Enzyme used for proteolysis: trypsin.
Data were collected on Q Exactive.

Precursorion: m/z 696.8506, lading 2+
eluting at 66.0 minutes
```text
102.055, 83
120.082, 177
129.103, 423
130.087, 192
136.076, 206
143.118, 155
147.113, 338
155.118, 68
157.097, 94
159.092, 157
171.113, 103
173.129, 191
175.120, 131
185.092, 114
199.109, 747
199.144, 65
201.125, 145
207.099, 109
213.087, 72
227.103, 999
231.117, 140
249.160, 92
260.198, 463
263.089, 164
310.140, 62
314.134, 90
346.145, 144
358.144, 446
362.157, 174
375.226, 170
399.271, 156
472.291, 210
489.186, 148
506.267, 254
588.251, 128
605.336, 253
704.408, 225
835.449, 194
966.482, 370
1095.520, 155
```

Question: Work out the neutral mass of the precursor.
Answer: Applying (m/z − 1.00728) × 2 yields 1391.687 Da.

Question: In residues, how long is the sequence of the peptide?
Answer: 12 residues.

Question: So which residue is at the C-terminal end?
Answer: Residue: lysine (K).

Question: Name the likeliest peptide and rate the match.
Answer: LSPEMMVVMDLK
ID confidence: 0.99

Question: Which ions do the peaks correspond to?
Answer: 260.198 y2, 358.144 PEM internal, 129.103 y1-H2O, 966.482 y8, 147.113 y1, 506.267 y4, 605.336 y5, 704.408 y6, 835.449 y7, 130.087 y1-NH3, 173.129 a2, 362.157 MMV internal, 375.226 y3, 1095.520 y9, 489.186 PEMM internal, 201.125 b2, 346.145 VMD internal, 588.251 PEMMV internal, 314.134 SPE internal, 102.055 immonium E